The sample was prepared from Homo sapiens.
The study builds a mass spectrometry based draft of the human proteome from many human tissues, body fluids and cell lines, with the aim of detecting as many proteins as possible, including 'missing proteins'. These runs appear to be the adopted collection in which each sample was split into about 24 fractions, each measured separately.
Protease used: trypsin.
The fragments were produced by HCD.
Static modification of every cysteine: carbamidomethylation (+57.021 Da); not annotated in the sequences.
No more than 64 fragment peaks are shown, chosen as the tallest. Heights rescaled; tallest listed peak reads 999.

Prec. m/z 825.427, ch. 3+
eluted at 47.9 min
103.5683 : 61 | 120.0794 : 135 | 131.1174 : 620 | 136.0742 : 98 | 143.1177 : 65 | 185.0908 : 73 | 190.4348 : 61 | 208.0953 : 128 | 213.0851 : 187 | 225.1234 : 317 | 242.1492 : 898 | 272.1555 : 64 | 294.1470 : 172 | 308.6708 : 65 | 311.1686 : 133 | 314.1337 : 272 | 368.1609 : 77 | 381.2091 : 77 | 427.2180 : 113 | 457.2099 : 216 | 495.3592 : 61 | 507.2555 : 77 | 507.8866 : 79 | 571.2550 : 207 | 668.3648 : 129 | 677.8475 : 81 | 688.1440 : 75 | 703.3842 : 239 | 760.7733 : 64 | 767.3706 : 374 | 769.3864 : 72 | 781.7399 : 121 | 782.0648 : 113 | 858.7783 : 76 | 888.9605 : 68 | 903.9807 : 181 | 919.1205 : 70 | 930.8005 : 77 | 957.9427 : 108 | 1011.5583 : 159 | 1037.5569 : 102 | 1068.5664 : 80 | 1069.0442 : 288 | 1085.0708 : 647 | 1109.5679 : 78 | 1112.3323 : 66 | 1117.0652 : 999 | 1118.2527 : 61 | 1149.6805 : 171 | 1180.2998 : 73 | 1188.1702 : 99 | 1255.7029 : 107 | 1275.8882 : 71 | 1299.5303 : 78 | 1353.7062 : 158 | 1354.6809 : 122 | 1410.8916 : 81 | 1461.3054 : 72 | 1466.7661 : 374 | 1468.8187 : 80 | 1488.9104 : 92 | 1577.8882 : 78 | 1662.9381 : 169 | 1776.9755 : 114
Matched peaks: y2 (294.15), y3 (457.21), y4 (571.26), y6 (767.37), y18(2+) (1117.07), b2 (242.15), b6 (668.36), y4-CH4SO (507.26), y18-CH4SO(2+) (1085.07), b2-NH3 (225.12), PVN internal (311.17), PDT internal (314.13), PDTI internal (427.22), imm. Y (136.07)
Sequence: IQPDTIIQVWREDIPVNYM[Oxidation]K
Confidence: 90%
Chemical formula: C112H176N28O33S | Theoretical neutral mass: 2473.2675 Da | Explained intensity: 44% | Protein: Beta-hexosaminidase subunit alpha (HEXA, P06865) | Species: Homo sapiens | Residues the ladder does not order: I1-Q2, P3-I6, I7-I14, P15-V16, M19-K20